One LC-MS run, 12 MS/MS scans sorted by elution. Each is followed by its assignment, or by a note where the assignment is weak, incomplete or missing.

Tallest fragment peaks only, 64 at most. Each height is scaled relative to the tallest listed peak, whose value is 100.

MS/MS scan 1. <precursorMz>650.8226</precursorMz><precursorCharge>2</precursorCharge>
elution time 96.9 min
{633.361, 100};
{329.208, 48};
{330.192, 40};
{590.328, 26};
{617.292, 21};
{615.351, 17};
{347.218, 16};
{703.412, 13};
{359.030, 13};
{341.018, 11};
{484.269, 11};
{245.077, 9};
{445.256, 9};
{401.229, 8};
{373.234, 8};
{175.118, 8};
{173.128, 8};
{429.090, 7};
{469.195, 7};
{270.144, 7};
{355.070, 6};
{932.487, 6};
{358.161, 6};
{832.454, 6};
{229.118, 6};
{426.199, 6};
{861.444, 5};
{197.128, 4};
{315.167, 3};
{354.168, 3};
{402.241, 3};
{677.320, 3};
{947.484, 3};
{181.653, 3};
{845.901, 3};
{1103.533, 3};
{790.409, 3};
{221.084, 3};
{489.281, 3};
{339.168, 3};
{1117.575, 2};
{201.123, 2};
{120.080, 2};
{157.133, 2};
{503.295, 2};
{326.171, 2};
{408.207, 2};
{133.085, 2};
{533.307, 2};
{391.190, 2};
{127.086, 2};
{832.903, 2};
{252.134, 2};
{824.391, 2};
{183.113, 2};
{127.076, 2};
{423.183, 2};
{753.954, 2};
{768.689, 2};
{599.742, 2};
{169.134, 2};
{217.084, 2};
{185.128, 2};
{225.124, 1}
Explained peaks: 175.118: y1, 326.171: a3, 354.168: b3, 469.195: b4, 503.295: y4, 590.328: y5, 703.412: y6, 832.454: y7, 947.484: y8
Putative peptide: (pyro)-QELDEISTNIR
Match probability: 90%
Also possible: none found
Probably co-isolated: LAGQAALQTSDAR (2+, m/z 651.35): 185.128: b2, 677.320: y6, 790.409: y7, 861.444: y8, 932.487: y9

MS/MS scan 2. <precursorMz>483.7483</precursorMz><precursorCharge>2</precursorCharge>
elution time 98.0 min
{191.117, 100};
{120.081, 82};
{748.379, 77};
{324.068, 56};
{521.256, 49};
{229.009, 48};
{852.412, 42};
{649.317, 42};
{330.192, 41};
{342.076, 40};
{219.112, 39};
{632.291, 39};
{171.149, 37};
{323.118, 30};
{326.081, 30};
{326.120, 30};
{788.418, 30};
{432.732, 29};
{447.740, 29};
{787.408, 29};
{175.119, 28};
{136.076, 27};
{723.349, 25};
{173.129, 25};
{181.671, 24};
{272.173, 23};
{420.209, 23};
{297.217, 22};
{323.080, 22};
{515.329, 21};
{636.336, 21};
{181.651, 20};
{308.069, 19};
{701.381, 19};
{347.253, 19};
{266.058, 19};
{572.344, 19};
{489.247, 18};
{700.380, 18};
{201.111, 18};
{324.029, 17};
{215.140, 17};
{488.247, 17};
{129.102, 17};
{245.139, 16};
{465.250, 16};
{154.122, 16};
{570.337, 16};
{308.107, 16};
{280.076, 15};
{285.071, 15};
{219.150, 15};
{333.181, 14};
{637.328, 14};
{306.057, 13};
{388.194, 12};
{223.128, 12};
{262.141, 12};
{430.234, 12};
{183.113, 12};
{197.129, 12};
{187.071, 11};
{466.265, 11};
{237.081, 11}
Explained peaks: 120.081: imm(F), 129.102: y1-H2O, 191.117: a2, 219.112: b2, 262.141: y2, 333.181: y3, 420.209: y4, 521.256: y5, 632.291: y6-NH3, 649.317: y6, 748.379: y7
Putative peptide: AFVQTSADK
Match probability: 99%
Also possible: none found

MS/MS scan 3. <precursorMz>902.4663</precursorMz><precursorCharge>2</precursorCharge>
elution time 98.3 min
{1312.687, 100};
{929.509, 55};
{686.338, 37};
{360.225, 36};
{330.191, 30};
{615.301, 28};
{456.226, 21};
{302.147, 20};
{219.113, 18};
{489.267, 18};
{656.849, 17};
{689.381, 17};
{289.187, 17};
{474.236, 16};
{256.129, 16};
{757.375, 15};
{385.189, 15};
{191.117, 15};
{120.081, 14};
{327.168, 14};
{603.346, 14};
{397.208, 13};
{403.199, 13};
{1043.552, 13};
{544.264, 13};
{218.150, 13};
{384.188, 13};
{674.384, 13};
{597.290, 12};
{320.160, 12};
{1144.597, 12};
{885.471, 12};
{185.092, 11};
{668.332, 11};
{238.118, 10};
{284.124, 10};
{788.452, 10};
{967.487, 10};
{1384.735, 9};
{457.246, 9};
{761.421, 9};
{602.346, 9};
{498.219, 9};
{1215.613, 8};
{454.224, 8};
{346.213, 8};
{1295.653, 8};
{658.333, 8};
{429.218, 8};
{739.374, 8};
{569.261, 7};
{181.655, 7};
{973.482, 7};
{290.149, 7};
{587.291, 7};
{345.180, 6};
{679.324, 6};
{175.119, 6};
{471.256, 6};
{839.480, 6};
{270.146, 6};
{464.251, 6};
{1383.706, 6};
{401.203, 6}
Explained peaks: 120.081: imm(F), 191.117: a2, 218.150: y2, 219.113: b2, 238.118: internal PAS-H2O, 256.129: internal PAS, 270.146: internal TAP, 302.147: b3-H2O, 320.160: b3, 327.168: internal PASA, 345.180: internal ATTA, 346.213: y3, 384.188: internal PATN, 403.199: b4-H2O, 474.236: b5-H2O, 603.346: y6, 656.849: y14 2+, 674.384: y7, 761.421: y8, 929.509: y10, 1043.552: y11, 1144.597: y12, 1215.613: y13, 1295.653: y14-NH3, 1312.687: y14, 1383.706: y15
Putative peptide: FATTAPATNPASASAVQAK
Match probability: 99%
Also possible: none found

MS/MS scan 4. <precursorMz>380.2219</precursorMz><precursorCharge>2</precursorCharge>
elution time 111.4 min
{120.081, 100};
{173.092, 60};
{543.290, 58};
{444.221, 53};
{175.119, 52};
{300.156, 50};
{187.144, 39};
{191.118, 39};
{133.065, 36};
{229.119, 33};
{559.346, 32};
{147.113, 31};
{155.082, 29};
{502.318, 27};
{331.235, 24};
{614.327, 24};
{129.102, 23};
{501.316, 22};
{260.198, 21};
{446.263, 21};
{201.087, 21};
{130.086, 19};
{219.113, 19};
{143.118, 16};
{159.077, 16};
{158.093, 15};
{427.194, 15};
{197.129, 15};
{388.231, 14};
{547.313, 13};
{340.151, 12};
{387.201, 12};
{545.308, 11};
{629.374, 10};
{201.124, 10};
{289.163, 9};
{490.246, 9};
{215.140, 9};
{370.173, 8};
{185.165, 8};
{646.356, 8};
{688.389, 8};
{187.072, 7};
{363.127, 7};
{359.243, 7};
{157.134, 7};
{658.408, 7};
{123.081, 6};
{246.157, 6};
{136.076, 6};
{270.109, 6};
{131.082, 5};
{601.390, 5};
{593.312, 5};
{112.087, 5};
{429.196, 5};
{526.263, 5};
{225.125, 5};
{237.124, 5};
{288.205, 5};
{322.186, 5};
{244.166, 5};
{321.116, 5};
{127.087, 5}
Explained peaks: 112.087: imm(R-NH3), 158.093: y1-NH3, 175.119: y1, 187.144: a2, 197.129: b2-H2O, 215.140: b2, 244.166: a3, 246.157: y2, 359.243: y3, 545.308: y5, 646.356: y6
Putative peptide: LTGELAR
Match probability: 65%
Also possible: LTADIAR, probability 20%
The fragments do not clearly separate these candidates.
Probably co-isolated: AELDALK (2+, m/z 380.22): 147.113: y1, 201.087: b2, 260.198: y2, 331.235: y3, 446.263: y4, 559.346: y5, 688.389: y6

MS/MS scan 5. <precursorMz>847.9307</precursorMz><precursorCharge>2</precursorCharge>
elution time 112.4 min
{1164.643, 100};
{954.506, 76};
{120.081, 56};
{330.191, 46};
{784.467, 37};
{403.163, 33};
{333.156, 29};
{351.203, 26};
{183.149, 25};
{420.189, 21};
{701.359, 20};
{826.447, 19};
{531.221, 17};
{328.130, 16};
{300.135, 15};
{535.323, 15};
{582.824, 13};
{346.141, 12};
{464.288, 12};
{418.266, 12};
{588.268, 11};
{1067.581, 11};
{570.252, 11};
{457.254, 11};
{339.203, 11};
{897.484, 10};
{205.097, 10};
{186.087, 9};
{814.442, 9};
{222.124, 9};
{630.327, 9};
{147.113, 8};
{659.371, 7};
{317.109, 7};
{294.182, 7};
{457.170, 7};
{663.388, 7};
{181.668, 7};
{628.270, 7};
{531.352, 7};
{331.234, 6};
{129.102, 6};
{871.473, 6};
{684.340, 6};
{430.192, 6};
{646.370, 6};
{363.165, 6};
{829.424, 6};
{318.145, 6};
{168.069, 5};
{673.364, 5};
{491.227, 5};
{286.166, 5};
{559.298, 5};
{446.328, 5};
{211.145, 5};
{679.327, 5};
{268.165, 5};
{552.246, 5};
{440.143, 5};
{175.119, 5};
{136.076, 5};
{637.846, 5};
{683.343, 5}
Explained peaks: 120.081: imm(F), 129.102: y1-H2O, 136.076: imm(Y), 147.113: y1, 183.149: internal PI-CO, 186.087: internal GQ, 205.097: internal FG, 211.145: internal PI, 268.165: internal PIG, 294.182: y2, 318.145: a3, 328.130: b3-H2O, 333.156: internal FGQ, 339.203: internal QPI, 346.141: b3, 351.203: y3, 363.165: internal AYQ, 403.163: b4, 420.189: internal SFGQ, 464.288: y4, 531.221: b5, 535.323: y5, 582.824: y11 2+, 628.270: b6, 630.327: internal PIGAYQ, 663.388: y6, 826.447: y7, 897.484: y8, 954.506: y9, 1067.581: y10, 1164.643: y11
Putative peptide: (pyro)-QSFGQPIGAYQAIGFK
Match probability: 99%
Also possible: none found

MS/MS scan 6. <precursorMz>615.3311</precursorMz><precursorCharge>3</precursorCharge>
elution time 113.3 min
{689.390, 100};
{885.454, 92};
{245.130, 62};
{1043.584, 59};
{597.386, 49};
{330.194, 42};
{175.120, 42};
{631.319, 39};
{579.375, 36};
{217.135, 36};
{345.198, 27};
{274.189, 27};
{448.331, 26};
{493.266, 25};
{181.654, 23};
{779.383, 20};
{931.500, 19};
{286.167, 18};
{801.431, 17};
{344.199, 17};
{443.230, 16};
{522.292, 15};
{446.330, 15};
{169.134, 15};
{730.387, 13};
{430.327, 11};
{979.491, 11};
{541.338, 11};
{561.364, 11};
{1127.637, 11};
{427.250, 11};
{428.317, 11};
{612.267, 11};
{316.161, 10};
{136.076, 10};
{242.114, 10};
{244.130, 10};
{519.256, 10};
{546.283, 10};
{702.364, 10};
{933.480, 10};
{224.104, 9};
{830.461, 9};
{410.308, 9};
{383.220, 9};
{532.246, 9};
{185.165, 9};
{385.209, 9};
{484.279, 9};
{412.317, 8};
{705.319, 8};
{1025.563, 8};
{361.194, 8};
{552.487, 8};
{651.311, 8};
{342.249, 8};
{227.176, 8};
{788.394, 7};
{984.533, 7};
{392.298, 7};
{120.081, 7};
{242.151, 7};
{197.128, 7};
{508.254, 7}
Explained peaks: 224.104: internal PGS-H2O, 242.114: internal PGS, 345.198: y7 2+, 385.209: b4, 484.279: b5, 493.266: y5, 522.292: y11 2+, 631.319: b6, 689.390: y7, 730.387: b7, 801.431: b8, 1025.563: y11-H2O, 1043.584: y11
Putative peptide: VADVVM(ox)VAPGSIPVTTSGK
Match probability: 90%
Also possible: none found

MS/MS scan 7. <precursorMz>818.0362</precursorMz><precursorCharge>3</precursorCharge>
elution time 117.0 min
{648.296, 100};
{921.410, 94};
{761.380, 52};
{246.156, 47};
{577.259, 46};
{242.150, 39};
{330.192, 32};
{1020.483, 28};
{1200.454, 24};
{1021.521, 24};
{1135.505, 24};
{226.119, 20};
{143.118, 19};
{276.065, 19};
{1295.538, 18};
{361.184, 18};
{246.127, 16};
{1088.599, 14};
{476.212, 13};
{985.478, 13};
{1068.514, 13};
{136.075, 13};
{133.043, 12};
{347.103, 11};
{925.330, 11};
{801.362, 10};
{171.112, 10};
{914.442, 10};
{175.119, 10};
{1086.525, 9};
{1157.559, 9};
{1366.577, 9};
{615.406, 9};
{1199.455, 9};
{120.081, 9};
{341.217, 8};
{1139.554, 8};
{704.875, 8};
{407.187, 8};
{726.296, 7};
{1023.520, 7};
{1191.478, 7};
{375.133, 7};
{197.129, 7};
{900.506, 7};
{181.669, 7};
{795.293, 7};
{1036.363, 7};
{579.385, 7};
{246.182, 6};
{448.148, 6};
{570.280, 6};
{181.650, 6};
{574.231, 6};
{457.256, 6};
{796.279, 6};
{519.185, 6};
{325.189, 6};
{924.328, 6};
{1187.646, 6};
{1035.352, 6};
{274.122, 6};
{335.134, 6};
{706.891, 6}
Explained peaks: 133.043: imm(C(cam)), 143.118: a2, 171.112: b2, 175.119: y1, 242.150: b3, 246.127: internal C(cam)I-CO, 246.156: y2, 274.122: internal C(cam)I, 276.065: internal C(cam)D, 341.217: b4, 347.103: internal GC(cam)E, 361.184: y3, 375.133: internal C(cam)DV, 448.148: internal TAC(cam)D, 476.212: y4, 577.259: y5, 648.296: y6, 761.380: y7, 801.362: b9, 914.442: b10, 921.410: y8, 985.478: b11, 1020.483: y9, 1068.514: b12-H2O, 1086.525: b12, 1135.505: y10, 1139.554: b13-H2O, 1157.559: b13, 1295.538: y11, 1366.577: y12
Putative peptide: GLAVGGGC(cam)ELATAC(cam)DVC(cam)IATDDAR
Match probability: 99%
Also possible: none found

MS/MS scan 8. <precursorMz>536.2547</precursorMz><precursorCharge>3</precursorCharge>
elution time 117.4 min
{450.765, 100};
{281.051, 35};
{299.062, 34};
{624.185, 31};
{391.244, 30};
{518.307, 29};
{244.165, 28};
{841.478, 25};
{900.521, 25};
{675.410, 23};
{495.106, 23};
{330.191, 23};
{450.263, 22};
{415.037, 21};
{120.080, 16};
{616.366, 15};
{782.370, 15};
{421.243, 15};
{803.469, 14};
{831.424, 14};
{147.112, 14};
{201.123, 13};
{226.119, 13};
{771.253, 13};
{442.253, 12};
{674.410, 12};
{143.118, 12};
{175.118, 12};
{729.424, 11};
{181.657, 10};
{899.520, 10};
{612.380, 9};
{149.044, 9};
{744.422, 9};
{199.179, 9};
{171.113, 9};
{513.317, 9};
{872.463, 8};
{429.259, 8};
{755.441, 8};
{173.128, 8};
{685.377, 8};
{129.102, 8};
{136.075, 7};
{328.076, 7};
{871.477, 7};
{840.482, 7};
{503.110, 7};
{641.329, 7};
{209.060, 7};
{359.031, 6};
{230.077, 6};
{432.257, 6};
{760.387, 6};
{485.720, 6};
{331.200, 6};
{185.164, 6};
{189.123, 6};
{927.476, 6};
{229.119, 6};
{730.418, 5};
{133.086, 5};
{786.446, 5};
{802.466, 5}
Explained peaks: 129.102: y1-H2O, 136.075: imm(Y), 147.112: y1, 201.123: a2, 229.119: b2, 244.165: y2
Putative peptide: EVEILEADDEGYPK
Match probability: 60%
Also possible: none found

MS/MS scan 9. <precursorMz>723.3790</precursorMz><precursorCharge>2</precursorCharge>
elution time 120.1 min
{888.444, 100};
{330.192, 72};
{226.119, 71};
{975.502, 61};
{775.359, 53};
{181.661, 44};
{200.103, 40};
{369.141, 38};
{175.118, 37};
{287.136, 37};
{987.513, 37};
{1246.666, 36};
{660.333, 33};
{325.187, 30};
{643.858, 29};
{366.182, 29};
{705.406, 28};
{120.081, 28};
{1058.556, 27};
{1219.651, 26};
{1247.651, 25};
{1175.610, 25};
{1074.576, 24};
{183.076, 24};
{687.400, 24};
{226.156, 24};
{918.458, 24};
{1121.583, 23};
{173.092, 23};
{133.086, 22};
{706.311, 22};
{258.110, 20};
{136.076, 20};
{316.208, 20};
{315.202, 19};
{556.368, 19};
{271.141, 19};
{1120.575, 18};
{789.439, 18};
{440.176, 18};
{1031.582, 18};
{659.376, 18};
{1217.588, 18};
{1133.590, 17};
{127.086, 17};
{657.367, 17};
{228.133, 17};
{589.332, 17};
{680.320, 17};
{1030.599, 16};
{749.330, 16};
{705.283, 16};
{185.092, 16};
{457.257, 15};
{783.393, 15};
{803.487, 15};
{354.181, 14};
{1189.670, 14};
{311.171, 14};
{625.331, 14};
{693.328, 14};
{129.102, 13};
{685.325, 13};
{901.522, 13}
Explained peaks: 129.102: y1-H2O, 183.076: b2-NH3, 200.103: b2, 271.141: b3, 354.181: b4-H2O, 789.439: y7, 975.502: y9, 1074.576: y10, 1175.610: y11, 1246.666: y12
Putative peptide: AQATVGEISEALEK
Match probability: 90%
Also possible: none found

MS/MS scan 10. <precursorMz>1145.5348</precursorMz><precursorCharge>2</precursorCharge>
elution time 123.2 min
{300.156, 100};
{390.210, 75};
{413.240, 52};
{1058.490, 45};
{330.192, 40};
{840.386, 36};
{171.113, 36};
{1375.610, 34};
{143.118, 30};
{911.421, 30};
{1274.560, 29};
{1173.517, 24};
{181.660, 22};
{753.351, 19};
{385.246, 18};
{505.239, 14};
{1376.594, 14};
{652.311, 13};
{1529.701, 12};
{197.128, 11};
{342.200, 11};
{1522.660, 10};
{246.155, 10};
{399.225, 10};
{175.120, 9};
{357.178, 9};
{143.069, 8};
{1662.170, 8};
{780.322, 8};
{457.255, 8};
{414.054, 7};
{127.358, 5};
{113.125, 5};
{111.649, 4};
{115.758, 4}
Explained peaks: 143.118: a2, 171.113: b2, 175.120: y1, 246.155: y2, 300.156: b3, 342.200: internal VEI, 385.246: a4, 390.210: y4, 399.225: internal EIVG, 413.240: b4, 505.239: y5, 652.311: y6, 753.351: y7, 840.386: y8, 911.421: y9, 1058.490: y10, 1173.517: y11, 1274.560: y12, 1375.610: y13, 1522.660: y14
Putative peptide: AVEIVGQAM(ox)TTDFASTFDGSAR
Match probability: 99%
Also possible: none found

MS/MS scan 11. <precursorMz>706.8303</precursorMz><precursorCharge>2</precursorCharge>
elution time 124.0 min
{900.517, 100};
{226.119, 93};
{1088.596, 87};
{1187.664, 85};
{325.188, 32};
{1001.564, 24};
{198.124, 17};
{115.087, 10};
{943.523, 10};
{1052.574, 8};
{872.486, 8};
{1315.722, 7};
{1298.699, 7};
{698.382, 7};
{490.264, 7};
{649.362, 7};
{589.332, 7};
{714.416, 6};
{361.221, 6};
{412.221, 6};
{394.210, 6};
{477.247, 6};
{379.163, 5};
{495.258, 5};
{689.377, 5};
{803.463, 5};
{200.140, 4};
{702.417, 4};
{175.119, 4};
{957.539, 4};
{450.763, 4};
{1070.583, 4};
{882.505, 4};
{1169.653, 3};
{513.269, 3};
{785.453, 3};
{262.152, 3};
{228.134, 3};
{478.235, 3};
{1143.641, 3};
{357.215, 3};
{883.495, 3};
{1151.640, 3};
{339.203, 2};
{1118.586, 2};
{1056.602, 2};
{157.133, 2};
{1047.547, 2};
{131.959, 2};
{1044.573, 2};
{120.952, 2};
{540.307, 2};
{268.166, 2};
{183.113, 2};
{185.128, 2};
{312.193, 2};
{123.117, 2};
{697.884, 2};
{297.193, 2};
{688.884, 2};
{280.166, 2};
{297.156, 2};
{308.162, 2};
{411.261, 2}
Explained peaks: 175.119: y1, 1047.547: y9, 1118.586: y10
Putative peptide: M(ox)M(ox)AGEEAYLLPR
Match probability: 90%
Also possible: none found
Probably co-isolated: ALATLASAPINATAK (2+, m/z 706.91): 185.128: b2, 357.215: b4, 714.416: y7, 785.453: y8, 872.486: y9, 943.523: y10, 1056.602: y11

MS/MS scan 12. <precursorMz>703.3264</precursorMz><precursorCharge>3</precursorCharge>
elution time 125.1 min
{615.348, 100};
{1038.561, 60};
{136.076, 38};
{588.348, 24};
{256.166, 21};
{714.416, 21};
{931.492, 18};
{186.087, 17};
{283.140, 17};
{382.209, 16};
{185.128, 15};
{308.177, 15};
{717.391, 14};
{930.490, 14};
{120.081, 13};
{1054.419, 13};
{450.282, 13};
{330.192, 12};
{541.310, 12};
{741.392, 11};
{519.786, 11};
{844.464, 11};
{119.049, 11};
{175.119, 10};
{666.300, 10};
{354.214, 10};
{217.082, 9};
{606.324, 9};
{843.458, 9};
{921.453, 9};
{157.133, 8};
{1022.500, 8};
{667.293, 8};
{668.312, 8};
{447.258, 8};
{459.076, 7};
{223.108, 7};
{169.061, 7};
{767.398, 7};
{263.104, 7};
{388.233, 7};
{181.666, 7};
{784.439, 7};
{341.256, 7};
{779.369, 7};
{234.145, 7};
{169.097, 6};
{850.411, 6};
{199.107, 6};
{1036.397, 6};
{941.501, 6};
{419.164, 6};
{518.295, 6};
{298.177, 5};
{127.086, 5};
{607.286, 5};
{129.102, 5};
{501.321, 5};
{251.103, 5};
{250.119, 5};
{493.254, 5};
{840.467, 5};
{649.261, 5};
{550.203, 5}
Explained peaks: 120.081: imm(F), 129.102: y1-H2O, 136.076: imm(Y), 169.061: b2-NH3, 186.087: b2, 234.145: y2, 283.140: internal PAN, 308.177: y6 2+, 382.209: internal VPAN, 447.258: y4, 518.295: y5, 550.203: b5-NH3, 615.348: y6, 649.261: b6-NH3, 714.416: y7, 843.458: y8, 930.490: y9
Putative peptide: ANYSMVFDSYSEVPANVSK
Match probability: 99%
Also possible: none found

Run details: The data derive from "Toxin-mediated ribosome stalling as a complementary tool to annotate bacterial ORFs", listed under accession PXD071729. Sample from Mycobacterium tuberculosis H37Rv. The digest was prepared with trypsin. Recorded on Orbitrap Eclipse.